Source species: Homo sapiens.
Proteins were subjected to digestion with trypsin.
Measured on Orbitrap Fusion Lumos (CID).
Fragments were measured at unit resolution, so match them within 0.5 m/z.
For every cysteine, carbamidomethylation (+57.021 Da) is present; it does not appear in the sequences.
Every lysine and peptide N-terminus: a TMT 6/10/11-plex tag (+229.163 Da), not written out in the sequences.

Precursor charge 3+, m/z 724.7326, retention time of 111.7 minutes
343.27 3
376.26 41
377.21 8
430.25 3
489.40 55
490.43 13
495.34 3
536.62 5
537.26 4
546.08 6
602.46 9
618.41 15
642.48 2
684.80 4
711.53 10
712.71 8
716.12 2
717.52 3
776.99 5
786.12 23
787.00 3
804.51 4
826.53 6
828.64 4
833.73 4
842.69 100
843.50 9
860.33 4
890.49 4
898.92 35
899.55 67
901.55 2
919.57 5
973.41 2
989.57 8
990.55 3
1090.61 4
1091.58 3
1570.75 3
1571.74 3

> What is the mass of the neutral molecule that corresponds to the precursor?
Taking the proton mass 1.00728 off the m/z and then multiplying by 3 gives 2171.176 Da.

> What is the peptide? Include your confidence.
ISPAIDYTYDSDILK
Confidence in the match: 99%

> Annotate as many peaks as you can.
842.69: b13++ | 489.40: y2 | 376.26: y1 | 898.92: b14++ | 786.12: b12++ | 618.41: b9-H2O++ | 490.43: y2 iso1 | 711.53: b5 | 602.46: y3 | 377.21: y1 iso1 | 989.57: b7 | 546.08: b8++ | 826.53: b6 | 776.99: b12-H2O++ | 919.57: y6 | 1090.61: b8 | 804.51: y5 | 684.80: b10++ | 1091.58: b8 iso1 | 343.27: b1 | 430.25: b2 | 717.52: y4 | 1571.74: b12 iso1 | 990.55: b7 iso1 | 1570.75: b12 | 495.34: b7++ | 901.55: y6-H2O

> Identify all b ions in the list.
b1, b2, b5, b6, b7, b8, b10, b12, b13 and b14.

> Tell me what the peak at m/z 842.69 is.
The annotation at m/z 842.69 is b13++, which stands for the first 13 residues (ISPAIDYTYDSDI), charge 2+.

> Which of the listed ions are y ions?
y1, y2, y3, y4, y5 and y6.